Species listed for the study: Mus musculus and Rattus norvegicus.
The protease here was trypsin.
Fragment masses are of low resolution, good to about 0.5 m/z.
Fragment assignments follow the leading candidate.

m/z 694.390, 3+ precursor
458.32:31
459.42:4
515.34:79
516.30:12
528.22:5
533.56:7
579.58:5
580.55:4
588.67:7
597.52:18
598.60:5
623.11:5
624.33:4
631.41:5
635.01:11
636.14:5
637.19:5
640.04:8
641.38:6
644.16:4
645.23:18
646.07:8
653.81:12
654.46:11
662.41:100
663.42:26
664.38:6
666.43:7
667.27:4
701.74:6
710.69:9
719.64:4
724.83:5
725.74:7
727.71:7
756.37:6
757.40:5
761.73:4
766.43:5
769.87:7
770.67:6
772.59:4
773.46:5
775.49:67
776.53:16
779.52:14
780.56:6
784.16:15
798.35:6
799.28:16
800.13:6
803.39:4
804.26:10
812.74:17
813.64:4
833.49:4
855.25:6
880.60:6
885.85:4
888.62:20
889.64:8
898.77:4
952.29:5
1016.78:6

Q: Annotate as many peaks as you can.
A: 458.32 is y4; 515.34 is y5 +G; 662.41 is y6 +F; 775.49 is y7 +L; 888.62 is y8 +L; 666.43 is b6; 779.52 is b7 +L; 880.60 is b8 +T; 597.52 is b11^2 +NAQ; 653.81 is b12^2 +L; 710.69 is b13^2 +L; 784.16 is b14^2 +F; 812.74 is b15^2 +G; 459.42 is y4+i; 516.30 is y5+i; 663.42 is y6+i; 776.53 is y7+i; 780.56 is b7+i; 889.64 is y8+i

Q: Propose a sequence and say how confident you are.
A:
1) YFKGGLLTNAQLLFGPSVR (0.99)

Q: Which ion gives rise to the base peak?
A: Ion: y6. m/z: 662.41. Corresponds to the last 6 residues (FGPSVR), charge 1+.

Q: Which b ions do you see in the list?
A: b6, b7, b8, b11, b12, b13, b14 and b15.

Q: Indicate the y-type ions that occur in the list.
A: y4, y5, y6, y7 and y8.

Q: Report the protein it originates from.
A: Small ribosomal subunit protein uS2m (Mrps2, Q924T2, Mus musculus), residues 167 to 185.